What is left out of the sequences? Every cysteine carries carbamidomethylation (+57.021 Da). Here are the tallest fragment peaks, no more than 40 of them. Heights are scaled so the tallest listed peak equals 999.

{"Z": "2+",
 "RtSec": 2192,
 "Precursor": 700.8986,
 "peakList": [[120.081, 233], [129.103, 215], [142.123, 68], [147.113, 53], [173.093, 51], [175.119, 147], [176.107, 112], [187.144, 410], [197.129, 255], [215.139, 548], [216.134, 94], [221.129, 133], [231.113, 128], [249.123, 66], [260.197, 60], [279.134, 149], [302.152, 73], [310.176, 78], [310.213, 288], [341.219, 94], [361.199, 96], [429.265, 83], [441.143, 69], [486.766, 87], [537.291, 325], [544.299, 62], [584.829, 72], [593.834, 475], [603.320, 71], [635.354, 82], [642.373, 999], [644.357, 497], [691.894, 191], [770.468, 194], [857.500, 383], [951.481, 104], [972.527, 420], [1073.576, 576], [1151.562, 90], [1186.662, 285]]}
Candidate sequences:
#1 ITLTDSKPAIWR | very strong
Modified residues: none
Elemental formula: C64H105N17O18
Calculated monoisotopic mass: 1399.7823 Da
Precursor mass error: +0.2 ppm
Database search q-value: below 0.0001
Protein: Plasmid pRiA4b ORF-3 family protein (GPY51_19685, A0A6L9JT62)
Residues: 10-21
Protein's organism: Photorhabdus laumondii
Precursor neutral mass: 1399.783 Da
Residues the ladder does not order: P8-I10
Fragment ions: 175.119 = y1, 187.144 = a2, 197.129 = b2-H2O, 215.139 = b2, 216.134 = int SK, 310.213 = b3-H2O, 361.199 = y2, 486.766 = y8(2+), 537.291 = y9(2+), 544.299 = b5, 584.829 = y10-H2O(2+), 593.834 = y10(2+), 635.354 = y11-H2O(2+), 642.373 = y5, 644.357 = y11(2+), 691.894 = precursor-H2O(2+), 770.468 = y6, 857.500 = y7, 972.527 = y8, 1073.576 = y9, 1186.662 = y10

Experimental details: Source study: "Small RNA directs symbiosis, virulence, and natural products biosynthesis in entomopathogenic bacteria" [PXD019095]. The sample was prepared from Photorhabdus laumondii. The peptides come from proteins digested with trypsin. These spectra were measured on Q Exactive.